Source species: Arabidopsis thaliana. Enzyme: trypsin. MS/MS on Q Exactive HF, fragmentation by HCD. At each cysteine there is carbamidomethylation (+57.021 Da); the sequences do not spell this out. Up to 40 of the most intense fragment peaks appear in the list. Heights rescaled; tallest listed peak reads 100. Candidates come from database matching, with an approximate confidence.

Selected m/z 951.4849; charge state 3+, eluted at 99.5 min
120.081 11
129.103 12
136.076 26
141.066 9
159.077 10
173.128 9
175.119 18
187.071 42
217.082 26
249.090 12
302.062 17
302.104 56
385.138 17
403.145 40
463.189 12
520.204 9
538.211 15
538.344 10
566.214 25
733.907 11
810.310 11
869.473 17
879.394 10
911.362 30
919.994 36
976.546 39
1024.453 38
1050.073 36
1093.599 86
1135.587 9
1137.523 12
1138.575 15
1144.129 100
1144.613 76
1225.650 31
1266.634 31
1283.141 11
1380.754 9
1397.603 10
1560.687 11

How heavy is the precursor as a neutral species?
2851.433 Da. Working: subtract the proton mass 1.00728 from the m/z, then multiply by 3.

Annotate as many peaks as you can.
y1: 175.119
y4: 538.344
y9: 1138.575
y12^2: 733.907
y15^2: 869.473
y16^2: 919.994
y17^2: 976.546
y18^2: 1050.073
y19^2: 1093.599
y20^2: 1144.129
y21^2: 1225.650
b2: 187.071
b4: 403.145
b5: 566.214
b23^2: 1283.141
y20-17^2: 1135.587
b4-18: 385.138
a2: 159.077
a5: 538.211
int(DT): 217.082
imm(F): 120.081
imm(Y): 136.076

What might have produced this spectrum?
ADTDYTSFLTGTLSLKEENEVHLLR
Est. probability: 99%